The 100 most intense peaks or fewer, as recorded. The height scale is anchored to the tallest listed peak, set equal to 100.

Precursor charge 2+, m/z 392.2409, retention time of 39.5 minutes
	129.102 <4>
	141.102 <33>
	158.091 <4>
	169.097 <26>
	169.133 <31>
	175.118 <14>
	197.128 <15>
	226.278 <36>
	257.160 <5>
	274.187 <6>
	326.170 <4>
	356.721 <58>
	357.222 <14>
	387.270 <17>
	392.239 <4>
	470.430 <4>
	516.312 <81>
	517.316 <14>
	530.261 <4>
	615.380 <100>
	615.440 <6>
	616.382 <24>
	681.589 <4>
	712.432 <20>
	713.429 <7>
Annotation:
141.102: a2
158.091: y1-17
169.097: b2
169.133: int PV-28
175.118: y1
197.128: int PV
257.160: y2-17
274.187: y2
326.170: int PVE
356.721: y6^2+
357.222: y6^2+ iso1
387.270: y3
392.239: precursor^2+
516.312: y4
517.316: y4 iso1
615.380: y5
616.382: y5 iso1
712.432: y6
713.429: y6 iso1
Match: APVELVR (confident)
Elemental formula: C35H62N10O10 | Error: +2.8 ppm | Intensity explained: 89% | Backbone bonds with an ion: 6 of 6 | Observed mass: 782.467 Da

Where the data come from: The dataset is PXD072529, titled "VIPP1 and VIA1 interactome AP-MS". The study's record names Synechocystis sp. PCC 6803 and Chlamydomonas reinhardtii. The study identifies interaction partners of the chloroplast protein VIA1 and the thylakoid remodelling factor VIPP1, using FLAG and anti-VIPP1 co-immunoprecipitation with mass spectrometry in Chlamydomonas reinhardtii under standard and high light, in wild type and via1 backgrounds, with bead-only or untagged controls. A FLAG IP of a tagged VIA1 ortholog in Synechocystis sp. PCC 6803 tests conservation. Recorded for this sample: extract: co-immunoprecipitation eluate, in-gel trypsin digest. Proteins were subjected to digestion with trypsin. Fragmentation technique: HCD.